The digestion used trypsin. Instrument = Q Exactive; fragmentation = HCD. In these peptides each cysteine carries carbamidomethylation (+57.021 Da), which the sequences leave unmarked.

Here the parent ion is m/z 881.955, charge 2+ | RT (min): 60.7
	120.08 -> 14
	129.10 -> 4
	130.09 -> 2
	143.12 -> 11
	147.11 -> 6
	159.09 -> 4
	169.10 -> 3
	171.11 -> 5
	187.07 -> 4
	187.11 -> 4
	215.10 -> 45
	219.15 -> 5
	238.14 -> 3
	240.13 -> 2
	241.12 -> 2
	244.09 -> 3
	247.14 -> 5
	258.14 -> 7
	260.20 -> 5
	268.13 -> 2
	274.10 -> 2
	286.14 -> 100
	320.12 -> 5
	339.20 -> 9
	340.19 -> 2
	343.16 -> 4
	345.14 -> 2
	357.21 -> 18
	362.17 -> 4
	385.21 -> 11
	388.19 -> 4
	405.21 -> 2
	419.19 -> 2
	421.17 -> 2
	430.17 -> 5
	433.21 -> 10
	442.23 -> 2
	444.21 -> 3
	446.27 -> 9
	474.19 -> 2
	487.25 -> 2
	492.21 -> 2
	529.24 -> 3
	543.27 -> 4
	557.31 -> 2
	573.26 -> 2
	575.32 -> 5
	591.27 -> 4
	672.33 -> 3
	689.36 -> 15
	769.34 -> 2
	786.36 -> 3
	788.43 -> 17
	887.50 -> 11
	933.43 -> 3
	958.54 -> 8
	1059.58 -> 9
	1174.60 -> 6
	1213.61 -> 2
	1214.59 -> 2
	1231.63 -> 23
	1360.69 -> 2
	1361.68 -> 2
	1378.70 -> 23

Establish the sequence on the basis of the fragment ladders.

The precursor's neutral mass is 1761.895 Da, given m/z 881.955 and charge 2+.

The y series is read from the C-terminus and starts from water plus a proton (19.018):
y1 147.11: +128.09 = K
y2 260.20: +113.09 = L/I
y3 446.27: +186.07 = W
y4 575.32: +129.05 = E
y5 689.36: +114.04 = N
y6 788.43: +99.07 = V
y7 887.50: +99.07 = V
y8 958.54: +71.04 = A
y9 1059.58: +101.04 = T
y10 1174.60: +115.02 = D
y11 1231.63: +57.03 = G
y12 1378.70: +147.07 = F
Intact peptide (MH+) less the final y ion: 384.20 = a gap of unknown composition

b series, N-terminal end first, starting from the mass of a proton (1.007):
b2 215.10: +214.09 = a gap consistent with D + V
b3 286.14: +71.04 = A
b4 385.21: +99.07 = V

Partial sequence: <gap 214.09>AVFGDTAVVNEWLK. Any L could be I.

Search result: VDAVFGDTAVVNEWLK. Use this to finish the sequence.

VD weighs 214.095, for the gap of 214.09.
Total: 1761.894 Da calculated, 1761.895 Da from the precursor.

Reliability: very high, 98%
Identified fragments: 120.08 [imm. F], 129.10 [y1-H2O], 130.09 [y1-NH3], 143.12 [int AV-CO], 147.11 [y1], 159.09 [imm. W], 171.11 [int AV], 187.07 [int DA], 187.11 [a2], 215.10 [b2], 219.15 [int VF-CO], 244.09 [int NE], 247.14 [int VF], 258.14 [a3], 260.20 [y2], 268.13 [b3-H2O], 274.10 [int GDT], 286.14 [b3], 320.12 [int FGD], 343.16 [int VNE], 345.14 [int GDTA], 357.21 [a4], 385.21 [b4], 419.19 [int VFGD], 421.17 [int FGDT], 430.17 [int NEW], 433.21 [int DAVF], 442.23 [int VVNE], 446.27 [y3], 529.24 [int VNEW], 557.31 [y4-H2O], 575.32 [y4], 672.33 [y5-NH3], 689.36 [y5], 788.43 [y6], 887.50 [y7], 958.54 [y8], 1059.58 [y9], 1174.60 [y10], 1213.61 [y11-H2O], 1214.59 [y11-NH3], 1231.63 [y11], 1360.69 [y12-H2O], 1361.68 [y12-NH3], 1378.70 [y12]